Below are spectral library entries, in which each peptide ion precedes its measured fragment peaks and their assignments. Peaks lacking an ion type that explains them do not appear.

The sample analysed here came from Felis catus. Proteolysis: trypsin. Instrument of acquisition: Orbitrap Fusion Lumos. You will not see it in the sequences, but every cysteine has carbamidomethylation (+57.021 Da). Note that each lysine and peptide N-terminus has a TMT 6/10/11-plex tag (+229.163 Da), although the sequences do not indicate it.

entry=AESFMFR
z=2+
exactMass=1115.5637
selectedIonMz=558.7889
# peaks
816.3685  25 y(6)
795.3898  73 b(5)
687.3271  32 y(5)
664.3496  83 b(4)
636.3547  20 a(4)
549.7826  14 precursor-H2O++
517.2808  32 b(3)
430.2491  15 b(2)
305.1607  23 y(2)-NH3
230.1697  100 tag ion
175.1184  76 y(1)
158.0920  20 y(1)-NH3
120.0804  41 immonium F
END
ID confidence: firm, 99%

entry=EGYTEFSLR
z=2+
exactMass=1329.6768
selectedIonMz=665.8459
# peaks
1043.4800  32 b(7)
1025.4755  25 b(7)-H2O
972.4736  66 y(8)
956.4516  52 b(6)
809.3828  100 b(5)
752.3900  32 y(6)
680.3447  40 b(4)
656.8371  28 precursor-H2O++
579.2964  19 b(3)
522.3022  35 y(4)
359.2110  28 b(1)
331.2171  17 a(1)
230.1693  96 tag ion
175.1184  94 y(1)
158.0920  16 y(1)-NH3
136.0754  22 immonium Y
120.0802  66 immonium F
END
ID confidence: firm, 99%

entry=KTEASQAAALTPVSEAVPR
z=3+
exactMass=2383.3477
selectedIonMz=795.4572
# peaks
1316.7539  10 b(9)
1281.7091  15 y(13)
1245.7113  7 b(8)
1210.6721  19 y(12)
1174.6809  6 b(7)
1139.6370  21 y(11)
1103.6365  8 b(6)
1068.6006  23 y(10)
975.5856  5 b(5)
955.5161  31 y(9)
854.4709  88 y(8)
789.7813  8 precursor-NH3+++
765.9457  10 b(11)++
757.4231  8 y(7)
756.9417  6 b(11)-H2O++
715.4226  20 b(10)++
658.8819  83 b(9)++
658.3520  19 y(6)
650.3679  7 b(9)-NH3++
623.3636  100 b(8)++
587.8448  88 b(7)++
552.3265  64 b(6)++
543.3221  15 b(6)-H2O++
488.2975  14 b(5)++
484.2409  5 PVSEA internal
444.7817  5 b(4)++
442.2776  13 y(4)
427.7410  10 y(8)++
409.2627  9 b(3)++
272.1720  11 y(2)
255.1452  6 y(2)-NH3
230.1703  8 tag ion
END
ID confidence: firm, 99%

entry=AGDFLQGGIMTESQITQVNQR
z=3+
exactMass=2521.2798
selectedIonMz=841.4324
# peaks
1303.6700  30 y(11)
1202.6111  16 y(10)
1088.5896  41 b(9)
1073.5670  45 y(9)
975.5074  100 b(8)
861.4643  35 b(6)
858.4828  33 y(7)
745.3942  57 y(6)
733.4073  36 b(5)
644.3486  21 y(5)
620.3241  44 b(4)
473.2542  20 b(3)
417.2208  31 y(3)
230.1699  65 tag ion
175.1189  23 y(1)
120.0804  36 immonium F
101.0706  14 immonium Q
END
ID confidence: firm, 99%

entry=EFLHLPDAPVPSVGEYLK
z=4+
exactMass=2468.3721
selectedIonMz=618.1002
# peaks
1348.7379  11 b(10)
869.5053  50 b(5)
838.4848  27 y(5)
781.4619  9 y(4)
757.9116  18 b(12)-H2O++
756.4224  34 b(4)
674.8751  56 b(10)++
652.4213  34 y(3)
625.3406  18 b(9)++
576.8143  51 b(8)++
541.2965  18 b(7)++
489.3586  67 y(2)
480.2431  10 PDAPV internal
435.2567  20 b(5)++
381.1751  9 PDAP internal
378.7143  24 b(4)++
376.2747  100 y(1)
284.1231  15 PDA internal
230.1694  24 tag ion
213.0860  7 PD internal
187.0702  7 DA internal
185.0913  8 PS internal
136.0751  52 immonium Y
120.0803  19 immonium F
110.0708  11 immonium H
102.0545  8 immonium E
END
ID confidence: firm, 99%